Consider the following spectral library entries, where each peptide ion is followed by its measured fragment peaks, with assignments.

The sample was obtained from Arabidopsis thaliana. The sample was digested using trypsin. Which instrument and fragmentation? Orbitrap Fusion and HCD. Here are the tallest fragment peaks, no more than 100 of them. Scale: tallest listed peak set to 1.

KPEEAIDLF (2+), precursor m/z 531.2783
[84.082,0.034] "immonium K-NH3"|[86.097,0.620] "immonium L/I"|[87.042,0.048]|[88.040,0.035] "immonium D"|[110.073,0.026]|
[120.082,0.702] "immonium F"|[129.103,0.038]|[136.077,0.055]|[166.072,0.037]|[166.089,0.760] "y1"|
[181.626,0.105]|[201.126,0.080] "ID-CO internal"|[221.129,0.035]|[226.157,0.058] "b2"|[229.122,0.077] "ID internal"|
[241.806,0.028]|[279.145,0.025]|[279.175,0.093] "y2"|[297.645,0.024]|[356.148,0.063] "PEE internal"|
[427.190,0.099] "PEEA internal"|[484.248,0.041] "b4"|[538.345,0.032]|[540.272,0.028] "PEEAI internal"|[555.287,0.174] "b5"|
[628.978,0.030]|[655.306,0.121] "PEEAID internal"|[668.373,0.202] "b6"|[765.388,0.078] "b7-H2O"|[783.402,1.000] "b7"|
[813.425,0.028]|[868.489,0.050] "a8"|[896.488,0.376] "b8"|[920.252,0.028]
Posterior probability: 0.99

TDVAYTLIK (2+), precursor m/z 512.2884
[84.044,0.062]|[84.080,0.075] "immonium K-NH3"|[86.096,0.165] "immonium L/I"|[101.071,0.060]|[104.053,0.180]|
[120.081,0.139]|[127.050,0.031]|[129.066,0.205]|[129.102,0.101] "y1-H2O"|[130.086,0.102] "y1-NH3"|
[136.076,0.114] "immonium Y"|[143.118,0.062] "VA-CO internal"|[145.060,0.052]|[145.097,0.116]|[147.113,0.207] "y1"|
[149.074,0.072]|[153.066,0.024]|[157.133,0.024]|[171.076,0.449]|[171.112,0.058] "VA internal"|
[173.055,0.064]|[173.128,0.021]|[175.119,0.040]|[181.626,0.031]|[187.108,0.105] "DV-CO internal"|
[187.144,0.024] "TL-CO internal"|[189.087,0.527] "a2"|[199.071,0.033] "b2-H2O"|[199.181,0.023]|[207.113,0.022] "AY-CO internal"|
[215.102,0.046] "DV internal"|[215.139,0.079] "TL internal"|[217.082,1.000] "b2"|[235.108,0.053] "AY internal"|[242.186,0.030] "y2-H2O"|
[243.080,0.026]|[247.108,0.042] "YT-H2O internal"|[260.106,0.053]|[260.197,0.223] "y2"|[265.118,0.048] "YT internal"|
[270.145,0.055]|[286.140,0.024] "DVA internal"|[288.155,0.027] "a3"|[298.140,0.059] "b3-H2O"|[310.176,0.062]|
[316.150,0.157] "b3"|[318.145,0.137] "AYT-H2O internal"|[328.223,0.030] "TLI internal"|[334.176,0.029] "VAY internal"|[336.155,0.201] "AYT internal"|
[341.182,0.033]|[342.202,0.039]|[360.193,0.142] "YTL-H2O internal"|[367.234,0.040]|[373.281,0.143] "y3"|
[378.202,0.054] "YTL internal"|[385.245,0.022]|[387.188,0.033] "b4"|[399.261,0.021]|[403.234,0.034]|
[417.213,0.069]|[419.240,0.043]|[420.242,0.064]|[421.245,0.066]|[423.260,0.067]|
[431.229,0.217]|[435.224,0.061] "VAYT internal"|[437.755,0.026]|[449.239,0.170] "AYTL internal"|[453.237,0.025]|
[463.289,0.023]|[473.282,0.025]|[474.329,0.194] "y4"|[491.285,0.027] "YTLI internal"|[503.285,0.031] "precursor-H2O++"|
[520.311,0.035]|[522.329,0.028]|[530.296,0.079]|[532.238,0.029] "b5-H2O"|[544.311,0.029]|
[548.308,0.085]|[550.253,0.030] "b5"|[562.323,0.046]|[603.324,0.030]|[604.329,0.054]|
[619.378,0.024] "y5-H2O"|[635.410,0.037]|[637.391,0.444] "y5"|[643.383,0.039]|[645.324,0.024]|
[661.386,0.025]|[690.420,0.032] "y6-H2O"|[708.428,0.843] "y6"|[734.395,0.027]|[764.452,0.097]|
[807.495,0.540] "y7"|[821.438,0.023]|[875.483,0.052]|[892.514,0.033]|[922.521,0.144] "y8"
Posterior probability: 0.99

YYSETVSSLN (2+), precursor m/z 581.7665
[86.091,0.029]|[86.096,0.392] "immonium L/I"|[87.055,0.078] "immonium N"|[110.071,0.078]|[116.034,0.036] "y1-NH3"|
[129.101,0.050]|[133.049,0.029]|[133.060,1.000] "y1"|[133.073,0.028]|[136.075,0.396] "immonium Y"|
[141.102,0.219]|[156.063,0.028]|[156.077,0.354]|[169.097,0.181]|[173.128,0.138]|
[175.071,0.035]|[175.120,0.027]|[181.622,0.059]|[199.180,0.317]|[201.123,0.124]|
[217.081,0.047]|[226.118,0.060]|[227.175,0.077]|[229.117,0.053] "y2-NH3"|[243.137,0.030]|
[244.166,0.073]|[246.145,0.224] "y2"|[251.101,0.050]|[265.118,0.028]|[270.145,0.191] "TVS-H2O internal"|
[272.172,0.029]|[288.155,0.065] "TVS internal"|[292.128,0.029]|[299.139,0.277] "a2"|[300.119,0.130] "SET-H2O internal"|
[304.158,0.026]|[309.156,0.043]|[316.147,0.027] "y3-NH3"|[318.131,0.090] "SET internal"|[319.141,0.132]|
[327.134,0.116] "b2"|[327.171,0.028]|[333.178,0.032] "y3"|[346.177,0.065]|[362.134,0.061]|
[375.617,0.031]|[381.178,0.073]|[384.191,0.028]|[390.178,0.082]|[396.156,0.051] "b3-H2O"|
[399.188,0.094]|[403.185,0.037] "y4-NH3"|[406.680,0.038]|[414.166,0.060] "b3"|[417.199,0.040] "SETV internal"|
[420.211,0.083] "y4"|[428.185,0.028]|[449.702,0.027]|[450.198,0.032]|[459.708,0.092]|
[463.183,0.102]|[468.209,0.038]|[468.715,0.602]|[509.235,0.028]|[517.252,0.027]|
[519.274,0.044] "y5"|[537.230,0.040]|[543.207,0.051] "b4"|[544.244,0.029]|[547.254,0.032]|
[552.276,0.028]|[555.246,0.044]|[556.240,0.030]|[562.252,0.090]|[590.298,0.044]|
[600.279,0.049]|[608.237,0.049]|[610.266,0.090]|[618.291,0.070]|[626.248,0.112] "b5-H2O"|
[631.275,0.027]|[644.261,0.079] "b5"|[666.285,0.047]|[684.302,0.026]|[697.319,0.040]|
[711.311,0.040]|[713.275,0.038]|[725.319,0.073] "b6-H2O"|[743.319,0.032] "b6"|[750.323,0.038]|
[753.352,0.051]|[763.345,0.080]|[768.333,0.407]|[781.358,0.037]|[782.307,0.029]|
[794.333,0.040]|[821.351,0.033]|[839.370,0.292]|[936.422,0.240]|[943.520,0.030]
Posterior probability: 0.99